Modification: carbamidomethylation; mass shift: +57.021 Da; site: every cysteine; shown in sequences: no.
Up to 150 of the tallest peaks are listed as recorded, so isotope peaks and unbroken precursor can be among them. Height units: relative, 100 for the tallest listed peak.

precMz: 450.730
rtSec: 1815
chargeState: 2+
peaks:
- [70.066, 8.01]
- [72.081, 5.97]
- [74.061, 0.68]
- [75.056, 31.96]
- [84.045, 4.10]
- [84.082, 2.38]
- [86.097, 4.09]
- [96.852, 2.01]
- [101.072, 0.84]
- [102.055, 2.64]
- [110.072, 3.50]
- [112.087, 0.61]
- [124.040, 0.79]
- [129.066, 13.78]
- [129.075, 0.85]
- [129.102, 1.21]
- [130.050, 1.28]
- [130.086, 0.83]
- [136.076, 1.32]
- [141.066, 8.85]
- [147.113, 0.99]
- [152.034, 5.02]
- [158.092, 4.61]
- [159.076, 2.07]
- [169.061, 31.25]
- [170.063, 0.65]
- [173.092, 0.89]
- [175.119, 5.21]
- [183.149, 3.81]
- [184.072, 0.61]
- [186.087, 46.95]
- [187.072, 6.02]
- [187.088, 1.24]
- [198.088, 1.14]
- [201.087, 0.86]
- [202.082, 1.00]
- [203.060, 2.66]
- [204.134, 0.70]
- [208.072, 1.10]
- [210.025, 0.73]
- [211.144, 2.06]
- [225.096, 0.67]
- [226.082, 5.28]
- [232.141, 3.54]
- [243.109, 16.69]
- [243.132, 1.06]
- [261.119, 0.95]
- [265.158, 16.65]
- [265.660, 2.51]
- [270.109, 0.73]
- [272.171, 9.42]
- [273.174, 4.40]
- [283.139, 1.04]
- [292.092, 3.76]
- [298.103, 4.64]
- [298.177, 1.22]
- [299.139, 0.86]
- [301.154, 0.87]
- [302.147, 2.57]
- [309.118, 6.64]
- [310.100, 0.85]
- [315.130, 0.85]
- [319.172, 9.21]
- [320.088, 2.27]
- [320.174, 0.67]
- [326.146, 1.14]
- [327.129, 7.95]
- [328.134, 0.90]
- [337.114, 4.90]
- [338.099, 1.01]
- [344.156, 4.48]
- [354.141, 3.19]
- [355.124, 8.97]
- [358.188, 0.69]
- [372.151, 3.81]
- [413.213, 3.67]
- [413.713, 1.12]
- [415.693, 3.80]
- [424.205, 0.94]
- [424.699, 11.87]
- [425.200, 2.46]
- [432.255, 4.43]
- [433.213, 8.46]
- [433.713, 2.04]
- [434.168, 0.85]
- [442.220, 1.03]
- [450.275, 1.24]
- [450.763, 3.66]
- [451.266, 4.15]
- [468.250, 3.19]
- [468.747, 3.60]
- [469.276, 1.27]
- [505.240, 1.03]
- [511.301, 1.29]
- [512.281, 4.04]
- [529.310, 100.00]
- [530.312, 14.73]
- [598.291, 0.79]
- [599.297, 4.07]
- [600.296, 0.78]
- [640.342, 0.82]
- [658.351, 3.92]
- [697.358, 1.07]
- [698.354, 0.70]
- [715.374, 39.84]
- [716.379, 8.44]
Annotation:
* 175.12 = y1 +R
* 232.14 = y2 +G
* 319.17 = y3 +S
* 432.26 = y4 +L
* 529.31 = y5 +P
* 265.16 = y5++
* 658.35 = y6 +E
* 715.37 = y7 +G
* 358.19 = y7++
* 186.09 = b2 +GQ
* 243.11 = b3 +G
* 372.15 = b4 +E
* 302.15 = y3-NH3
* 511.30 = y5-H2O
* 512.28 = y5-NH3
* 640.34 = y6-H2O
* 697.36 = y7-H2O
* 413.21 = y8-H2O++
* 169.06 = b2-NH3
* 225.10 = b3-H2O
* 226.08 = b3-NH3
* 354.14 = b4-H2O
* 355.12 = b4-NH3
* 158.09 = a2
* 344.16 = a4
* 442.22 = p-NH3++
* 159.08 = internal-GE-CO
* 183.15 = internal-PL-CO
* 187.07 = internal-GE
* 211.14 = internal-PL
* 298.18 = internal-PLS
* 315.13 = internal-QGE
* 70.07 = imm P
* 84.05 = imm E-H2O
* 86.10 = imm L/I
* 101.07 = imm Q
* 102.06 = imm E
* 112.09 = imm R-NH3
* 170.06 = b2-NH3 13C
* 265.66 = y5++ 13C
* 320.17 = y3 13C
* 413.71 = y8-H2O++ 13C
* 530.31 = y5 13C
* 716.38 = y7 13C
Likeliest peptide: GQGEPLSGR
P(correct): 99%
Modified residues: none; Molecular formula: C36H61N13O14; Explained intensity: 66%; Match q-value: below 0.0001; Source protein: DNA topoisomerase 4 subunit A (parC, Q9HUK1); Position in protein: 572-580; Neutral mass: 899.445 Da; Residues whose order the peaks leave open: G1-Q2

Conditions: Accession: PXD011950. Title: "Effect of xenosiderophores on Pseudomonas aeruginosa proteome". The sample was obtained from Pseudomonas aeruginosa PAO1. The sample was digested using trypsin. Spectra were acquired on Q Exactive.